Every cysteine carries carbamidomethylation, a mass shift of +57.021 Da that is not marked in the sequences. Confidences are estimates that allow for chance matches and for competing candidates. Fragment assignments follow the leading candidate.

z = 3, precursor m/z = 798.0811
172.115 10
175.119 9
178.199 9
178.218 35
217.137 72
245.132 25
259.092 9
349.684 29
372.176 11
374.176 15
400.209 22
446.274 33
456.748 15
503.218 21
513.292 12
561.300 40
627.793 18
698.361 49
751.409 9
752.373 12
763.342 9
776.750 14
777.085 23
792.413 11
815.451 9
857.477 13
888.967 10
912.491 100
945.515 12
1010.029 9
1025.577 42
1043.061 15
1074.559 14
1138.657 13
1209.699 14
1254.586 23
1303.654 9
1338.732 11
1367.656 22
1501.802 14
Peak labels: 175.119 (y1), 217.137 (a2), 245.132 (b2), 259.092 (EE internal), 349.684 (y6²⁺), 372.176 (LEE internal), 374.176 (b3), 400.209 (y7²⁺), 446.274 (y4), 456.748 (y8²⁺), 503.218 (b4), 513.292 (y9²⁺), 561.300 (y5), 627.793 (b10²⁺), 698.361 (y6), 751.409 (y13²⁺), 763.342 (b6), 776.750 (precursor-CH4SO³⁺), 777.085 (precursor-CH4SO³⁺ 13C), 792.413 (precursor-NH3³⁺), 815.451 (y14²⁺), 888.967 (y15²⁺), 912.491 (y8), 945.515 (y16²⁺), 1010.029 (y17²⁺), 1025.577 (y9), 1074.559 (y18²⁺), 1138.657 (y10), 1209.699 (y11), 1254.586 (b10), 1338.732 (y12), 1367.656 (b11), 1501.802 (y13)
Plausible peptides:
1. MLEEIM(ox)KYEALILTHDASIR: 99%
PTMs: oxidation on M6; Elemental formula: C105H174N26O33S2; Precursor error: +1.5 ppm; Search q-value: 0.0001; Stretches of unproven order: M1-L2, A17-I19

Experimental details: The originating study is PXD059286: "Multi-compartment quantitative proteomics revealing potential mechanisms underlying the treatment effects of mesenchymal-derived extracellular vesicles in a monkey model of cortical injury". The sample comes from Macaca mulatta. The sample: material: depleted plasma; health: cortical injury of primary motor cortex; time: 14 days after injury (before second infusion). The sample was digested using trypsin. MS2 spectra: HCD, acquired on Orbitrap Fusion Lumos.